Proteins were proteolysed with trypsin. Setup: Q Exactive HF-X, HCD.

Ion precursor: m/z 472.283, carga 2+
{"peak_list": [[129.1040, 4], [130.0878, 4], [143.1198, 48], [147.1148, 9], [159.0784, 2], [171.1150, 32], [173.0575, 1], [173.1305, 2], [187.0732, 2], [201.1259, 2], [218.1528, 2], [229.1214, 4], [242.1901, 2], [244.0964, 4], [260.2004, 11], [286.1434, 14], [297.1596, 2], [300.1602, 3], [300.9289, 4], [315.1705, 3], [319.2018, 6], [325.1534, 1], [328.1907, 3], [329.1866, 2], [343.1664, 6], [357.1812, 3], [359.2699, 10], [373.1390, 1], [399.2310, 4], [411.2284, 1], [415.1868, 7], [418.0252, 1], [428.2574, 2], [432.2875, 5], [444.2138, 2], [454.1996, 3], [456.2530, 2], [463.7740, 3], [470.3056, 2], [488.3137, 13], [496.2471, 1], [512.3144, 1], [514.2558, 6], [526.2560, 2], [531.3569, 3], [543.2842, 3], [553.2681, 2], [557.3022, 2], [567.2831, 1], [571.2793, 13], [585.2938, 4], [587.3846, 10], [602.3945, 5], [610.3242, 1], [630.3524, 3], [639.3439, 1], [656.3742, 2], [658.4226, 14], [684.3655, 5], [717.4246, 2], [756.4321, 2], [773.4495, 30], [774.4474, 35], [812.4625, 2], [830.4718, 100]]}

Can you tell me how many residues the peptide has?
9 amino acid residues.

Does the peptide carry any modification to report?
No.

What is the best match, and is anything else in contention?
IGDAVEVLK
P(correct): 99%
Alternative assignments: nothing close

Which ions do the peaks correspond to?
| m/z | ion |
|---|---|
| 147.11 | y1 |
| 260.20 | y2 |
| 359.27 | y3 |
| 488.31 | y4 |
| 587.38 | y5 |
| 658.42 | y6 |
| 773.45 | y7 |
| 830.47 | y8 |
| 171.12 | b2 |
| 286.14 | b3 |
| 357.18 | b4 |
| 456.25 | b5 |
| 585.29 | b6 |
| 684.37 | b7 |
| 129.10 | y1-H2O |
| 130.09 | y1-NH3 |
| 242.19 | y2-H2O |
| 470.31 | y4-H2O |
| 812.46 | y8-H2O |
| 567.28 | b6-H2O |
| 143.12 | a2 |
| 329.19 | a4 |
| 428.26 | a5 |
| 557.30 | a6 |
| 656.37 | a7 |
| 463.77 | prec-NH3++ |
| 159.08 | DA-CO internal |
| 173.06 | GD internal |
| 187.07 | DA internal |
| 201.13 | VE-CO internal |
| 229.12 | VE internal |
| 244.10 | GDA internal |
| 300.16 | AVE internal |
| 328.19 | VEV internal |
| 343.17 | GDAV internal |
| 399.23 | AVEV internal |
| 415.19 | DAVE internal |